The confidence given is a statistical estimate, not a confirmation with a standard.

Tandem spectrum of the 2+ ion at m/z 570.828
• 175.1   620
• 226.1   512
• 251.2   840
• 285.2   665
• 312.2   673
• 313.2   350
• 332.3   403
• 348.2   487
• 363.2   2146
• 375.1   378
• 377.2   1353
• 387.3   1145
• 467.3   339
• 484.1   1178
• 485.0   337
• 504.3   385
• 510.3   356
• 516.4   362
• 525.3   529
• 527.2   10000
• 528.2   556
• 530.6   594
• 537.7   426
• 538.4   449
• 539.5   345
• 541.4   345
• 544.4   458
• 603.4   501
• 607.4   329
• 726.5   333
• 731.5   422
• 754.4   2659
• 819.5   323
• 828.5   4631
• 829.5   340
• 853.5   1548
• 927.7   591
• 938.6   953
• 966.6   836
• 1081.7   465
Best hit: [+57.0215]-RVPGASEVIR (85%)
Modifications: carbamidomethylation on the N-terminus; Molecular formula: C48H85N17O15; Calculated monoisotopic mass: 1139.6411 Da; Share of listed intensity explained: 45%; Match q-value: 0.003; Observed mass: 1139.641 Da; Stretches of unproven order: none
Annotation:
* 175.1 = y1
* 285.2 = a2
* 387.3 = y3
* 467.3 = b4
* 484.1 = b9^2
* 510.3 = a5
* 516.4 = y4
* 538.4 = b5
* 603.4 = y5
* 607.4 = b6-H2O
* 726.5 = a7
* 731.5 = y7
* 754.4 = b7
* 828.5 = y8
* 829.5 = y8+i
* 853.5 = b8
* 927.7 = y9
* 938.6 = a9
* 966.6 = b9

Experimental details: Species in the dataset: Mus musculus and Rattus norvegicus. Experimental condition: material: brain membrane fraction; treatment: affinity purification with anti-NRX1-3; method: Orbitrap Elite, CID top10. Proteins were subjected to digestion with trypsin. Fragments were measured at unit resolution, so match them within 0.5 m/z.